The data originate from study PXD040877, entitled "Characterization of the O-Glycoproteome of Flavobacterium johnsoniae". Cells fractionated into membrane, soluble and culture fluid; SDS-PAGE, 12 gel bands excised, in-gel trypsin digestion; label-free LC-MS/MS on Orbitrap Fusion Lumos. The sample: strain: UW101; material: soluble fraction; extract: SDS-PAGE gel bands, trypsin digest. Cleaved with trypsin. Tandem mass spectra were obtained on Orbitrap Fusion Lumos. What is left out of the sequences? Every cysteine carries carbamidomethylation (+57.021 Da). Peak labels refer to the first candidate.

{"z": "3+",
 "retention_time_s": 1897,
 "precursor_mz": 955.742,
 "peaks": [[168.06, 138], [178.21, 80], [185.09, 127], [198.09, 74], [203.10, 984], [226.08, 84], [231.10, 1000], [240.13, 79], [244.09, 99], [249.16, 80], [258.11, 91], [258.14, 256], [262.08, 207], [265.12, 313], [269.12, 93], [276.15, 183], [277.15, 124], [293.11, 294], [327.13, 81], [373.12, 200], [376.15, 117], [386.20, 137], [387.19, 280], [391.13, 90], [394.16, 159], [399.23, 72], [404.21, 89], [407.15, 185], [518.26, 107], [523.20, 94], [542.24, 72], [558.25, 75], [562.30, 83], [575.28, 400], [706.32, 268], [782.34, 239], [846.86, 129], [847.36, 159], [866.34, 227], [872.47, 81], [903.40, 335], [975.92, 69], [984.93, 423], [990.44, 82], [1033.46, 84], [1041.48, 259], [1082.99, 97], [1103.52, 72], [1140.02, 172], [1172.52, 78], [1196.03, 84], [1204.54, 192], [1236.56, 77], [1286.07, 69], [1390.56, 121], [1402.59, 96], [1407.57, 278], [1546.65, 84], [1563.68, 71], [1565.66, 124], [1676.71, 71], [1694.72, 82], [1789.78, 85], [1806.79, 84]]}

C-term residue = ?
Lysine, written K.

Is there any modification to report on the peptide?
Yes, the peptide bears oxidation on M6.

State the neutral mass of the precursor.
It is 2864.204 Da, since (m/z − 1.00728) × 3 gives that value.

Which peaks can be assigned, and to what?
276.15 y2+; 404.21 y3+; 518.26 y4+; 575.28 y5+; 706.32 y6+; 866.34 y7+; 1407.57 y12+; 1563.68 y13+; 782.34 y13++; 846.86 y14++; 903.40 y15++; 984.93 y16++; 1041.48 y17++; 231.10 b2+; 394.16 b3+; 523.20 b4+; 258.14 y2-H2O+; 386.20 y3-H2O+; 387.19 y3-NH3+; 558.25 y5-NH3+; 1390.56 y12-NH3+; 1546.65 y13-NH3+; 975.92 y16-H2O++; 376.15 b3-H2O+; 203.10 a2+; 226.08 int(EN-H2O); 244.09 int(EN); 249.16 int(LY-CO); 258.11 int(QE); 262.08 int(NM[Oxidation]); 265.12 int(EY-CO); 277.15 int(LY); 293.11 int(EY); 373.12 int(ENM[Oxidation]-H2O); 391.13 int(ENM[Oxidation]); 399.23 int(LER); 407.15 int(YEN); 542.24 int(PGCNL); 562.30 int(YLER); 847.36 y14++ M+1

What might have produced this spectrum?
TEYENM[Oxidation]LYLERPGCNLCMGNQEK (confidence 0.99)

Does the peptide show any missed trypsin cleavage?
Count: 0.

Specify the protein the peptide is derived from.
Aconitase (Fjoh_1951, A5FII7), residues 827 to 849.

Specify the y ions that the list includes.
y2, y3, y4, y5, y6, y7, y12, y13, y14, y15, y16 and y17.

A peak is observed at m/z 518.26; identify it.
m/z 518.26 represents y4+, namely the last 4 residues (NQEK), charge 1+.